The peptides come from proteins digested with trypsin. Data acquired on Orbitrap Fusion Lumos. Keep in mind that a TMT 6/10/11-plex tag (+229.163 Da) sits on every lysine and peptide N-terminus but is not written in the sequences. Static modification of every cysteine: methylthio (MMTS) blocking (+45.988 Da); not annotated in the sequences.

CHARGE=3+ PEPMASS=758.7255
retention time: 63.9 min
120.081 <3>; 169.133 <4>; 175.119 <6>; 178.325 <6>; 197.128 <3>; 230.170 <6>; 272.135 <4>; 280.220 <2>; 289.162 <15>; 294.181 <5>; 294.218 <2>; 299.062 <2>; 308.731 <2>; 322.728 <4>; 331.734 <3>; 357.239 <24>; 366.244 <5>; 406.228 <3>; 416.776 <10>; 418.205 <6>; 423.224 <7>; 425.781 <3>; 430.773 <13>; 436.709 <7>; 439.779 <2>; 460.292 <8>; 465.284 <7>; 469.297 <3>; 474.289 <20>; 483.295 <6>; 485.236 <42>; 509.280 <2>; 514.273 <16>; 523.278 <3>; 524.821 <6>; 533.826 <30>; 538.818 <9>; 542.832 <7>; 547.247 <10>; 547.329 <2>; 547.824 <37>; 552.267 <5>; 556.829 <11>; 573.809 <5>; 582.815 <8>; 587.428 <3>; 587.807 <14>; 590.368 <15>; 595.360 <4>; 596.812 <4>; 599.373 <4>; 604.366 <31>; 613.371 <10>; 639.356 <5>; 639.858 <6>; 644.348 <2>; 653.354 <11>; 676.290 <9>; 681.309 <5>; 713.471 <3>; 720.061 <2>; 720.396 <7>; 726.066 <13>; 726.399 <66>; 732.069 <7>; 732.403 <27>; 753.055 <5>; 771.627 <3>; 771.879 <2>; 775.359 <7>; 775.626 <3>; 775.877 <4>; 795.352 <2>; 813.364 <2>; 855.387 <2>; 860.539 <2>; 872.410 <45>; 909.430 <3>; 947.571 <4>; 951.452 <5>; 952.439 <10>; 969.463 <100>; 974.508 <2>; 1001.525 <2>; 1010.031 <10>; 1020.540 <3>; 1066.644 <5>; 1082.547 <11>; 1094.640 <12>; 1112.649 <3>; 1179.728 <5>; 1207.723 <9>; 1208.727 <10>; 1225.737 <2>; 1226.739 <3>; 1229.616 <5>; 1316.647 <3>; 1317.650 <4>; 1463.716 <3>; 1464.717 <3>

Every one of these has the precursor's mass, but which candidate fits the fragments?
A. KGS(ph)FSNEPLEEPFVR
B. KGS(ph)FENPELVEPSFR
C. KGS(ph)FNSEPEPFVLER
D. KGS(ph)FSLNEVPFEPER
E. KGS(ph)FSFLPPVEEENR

Answer: E
Compare the matched b and y ions: 9 for A, 7 for B, 7 for C, 9 for D and 21 for E.

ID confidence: very strong
Labelled peaks: 120.08 imm F; 169.13 int PV-CO; 175.12 y1; 197.13 int PV; 230.17 cleaved tag; 272.14 y2-NH3; 289.16 y2; 294.18 int PPV; 294.22 b1(2+); 322.73 b2(2+); 357.24 b3-H3PO4(2+); 406.23 b3(2+); 418.21 y3; 423.22 int PPVE; 430.77 b4-H3PO4(2+); 436.71 y7(2+); 474.29 b5-H3PO4(2+); 485.24 y8(2+); 514.27 b5-H2O(2+); 523.28 b5(2+); 547.25 y4; 547.82 b6-H3PO4(2+); 552.27 int PPVEE; 587.43 b1; 587.81 b6-H2O(2+); 596.81 b6(2+); 604.37 b7-H3PO4(2+); 644.35 b7-H2O(2+); 653.35 b7(2+); 676.29 y5; 681.31 int PPVEEE; 713.47 b3-H3PO4; 726.07 prec-H3PO4(3+); 753.06 prec-NH3(3+); 775.36 y6; 855.39 y7-NH3; 860.54 b4-H3PO4; 872.41 y7; 947.57 b5-H3PO4; 951.45 y8-H2O; 952.44 y8-NH3; 969.46 y8; 1082.55 y9; 1094.64 b6-H3PO4; 1207.72 b7-H3PO4; 1208.73 b7-H3PO4 iso1; 1229.62 y10; 1316.65 y11; 1317.65 y11 iso1; 1463.72 y12; 1464.72 y12 iso1